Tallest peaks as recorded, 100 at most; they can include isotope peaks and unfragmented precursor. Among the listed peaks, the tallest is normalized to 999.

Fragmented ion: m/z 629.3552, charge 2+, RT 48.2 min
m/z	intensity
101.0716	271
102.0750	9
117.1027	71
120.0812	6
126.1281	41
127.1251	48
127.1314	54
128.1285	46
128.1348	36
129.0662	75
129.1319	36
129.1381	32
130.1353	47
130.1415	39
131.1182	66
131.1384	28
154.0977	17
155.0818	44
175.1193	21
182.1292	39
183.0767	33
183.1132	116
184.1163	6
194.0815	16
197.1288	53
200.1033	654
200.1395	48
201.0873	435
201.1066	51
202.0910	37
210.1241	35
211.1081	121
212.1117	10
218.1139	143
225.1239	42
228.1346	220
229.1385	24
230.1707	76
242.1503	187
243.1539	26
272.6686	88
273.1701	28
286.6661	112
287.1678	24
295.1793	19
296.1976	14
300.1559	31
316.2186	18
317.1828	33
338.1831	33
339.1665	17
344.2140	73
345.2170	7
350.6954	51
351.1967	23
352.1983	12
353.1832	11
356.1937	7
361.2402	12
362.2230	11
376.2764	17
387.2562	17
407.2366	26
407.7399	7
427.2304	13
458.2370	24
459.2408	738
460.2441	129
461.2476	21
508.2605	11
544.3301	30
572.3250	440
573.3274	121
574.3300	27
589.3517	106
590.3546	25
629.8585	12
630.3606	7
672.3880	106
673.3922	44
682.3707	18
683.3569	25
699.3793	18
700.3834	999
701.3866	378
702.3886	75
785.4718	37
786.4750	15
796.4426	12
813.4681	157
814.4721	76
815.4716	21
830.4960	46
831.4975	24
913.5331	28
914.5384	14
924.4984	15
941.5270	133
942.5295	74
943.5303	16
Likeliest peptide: (tmt)-NDLQLQVQA
Certainty: very high, 99%
Modifications: a TMT 6/10/11-plex tag on the N-terminus
Chemical formula: C51[13C]4H93N14[15N]O18
Monoisotopic mass: 1256.6928 Da
Fragment annotation: y2 (218.11), y3 (317.18), b1 (344.21), b2 (459.24), b3 (572.33), b4 (700.38), b5 (813.47), b6 (941.53), y2-H2O (200.10), y2-NH3 (201.09), y3-NH3 (300.16), y4-H2O (427.23), b4-H2O (682.37), b4-NH3 (683.36), b5-NH3 (796.44), b6-NH3 (924.50), a1 (316.22), a3 (544.33), a4 (672.39), a5 (785.47), a6 (913.53), int QV-CO (200.14), int QV (228.13), int LQ (242.15), int QVQ (356.19), imm(Q) (101.07), whole tag (230.17), tag reporter (126.13), tag reporter (127.13), tag reporter (127.13), tag reporter (128.13), tag reporter (128.13), tag reporter (129.13), tag reporter (129.14), tag reporter (130.14), tag reporter (130.14), tag reporter (131.14), imm(Q) M+1 (102.08), y2-H2O M+1 (201.11), y2-NH3 M+1 (202.09), int QV M+1 (229.14), int LQ M+1 (243.15), b1 M+1 (345.22), b2 M+1 (460.24), b2 M+2 (461.25), b3 M+1 (573.33), b3 M+2 (574.33), a4 M+1 (673.39), b4 M+1 (701.39), b4 M+2 (702.39), a5 M+1 (786.48), b5 M+1 (814.47), b5 M+2 (815.47), a6 M+1 (914.54), b6 M+1 (942.53), b6 M+2 (943.53)

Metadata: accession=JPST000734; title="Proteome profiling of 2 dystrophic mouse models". Sample: Mus musculus. Recorded for this sample: strain: C57BL/6 background; material: tibialis anterior muscle; health: mixed: healthy and Duchenne muscular dystrophy models; time: 80 weeks of age; multiplexed genotypes: wild type, mdx, mdx52 (3 mice each); fraction: IEF fraction 01. Digestion was done with trypsin. Which instrument and fragmentation? Q Exactive and HCD.